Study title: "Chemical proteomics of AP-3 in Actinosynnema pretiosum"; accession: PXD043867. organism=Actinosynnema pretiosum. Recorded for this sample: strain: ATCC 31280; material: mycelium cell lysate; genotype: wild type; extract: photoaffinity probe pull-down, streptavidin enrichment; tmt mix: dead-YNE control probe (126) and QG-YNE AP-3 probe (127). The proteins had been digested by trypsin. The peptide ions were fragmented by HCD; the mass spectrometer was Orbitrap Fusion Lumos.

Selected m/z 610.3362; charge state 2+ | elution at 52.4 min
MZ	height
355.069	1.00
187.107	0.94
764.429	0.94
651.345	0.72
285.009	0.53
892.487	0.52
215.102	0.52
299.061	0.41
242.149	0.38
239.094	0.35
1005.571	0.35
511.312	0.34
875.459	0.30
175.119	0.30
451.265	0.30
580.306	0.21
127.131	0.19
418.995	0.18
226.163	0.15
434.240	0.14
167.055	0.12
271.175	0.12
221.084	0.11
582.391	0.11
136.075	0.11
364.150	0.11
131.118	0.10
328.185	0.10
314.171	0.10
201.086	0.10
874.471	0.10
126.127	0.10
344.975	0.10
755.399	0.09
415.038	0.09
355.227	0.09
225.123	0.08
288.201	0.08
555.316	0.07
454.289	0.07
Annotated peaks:
  175.119 y1
  288.201 y2
  451.265 y3
  580.306 y4
  651.345 y5
  764.429 y6
  892.487 y7
  1005.571 y8
  215.102 b2
  328.185 b3
  271.175 y2-NH3
  434.240 y3-NH3
  874.471 y7-H2O
  875.459 y7-NH3
  187.107 a2
  201.086 int(AE)
  242.149 int(LQ)
  314.171 int(LAE)
  364.150 int(AEY)
  136.075 Imm-Y
Rank 1: DVLQLAEYLR (confidence 0.99)
Mods: none; Mass error: -2.4 ppm; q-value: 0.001; Protein: TIR domain-containing protein (KCV87_11985, A0AA45LAI1); Organism: Actinosynnema pretiosum; Observed mass: 1218.658 Da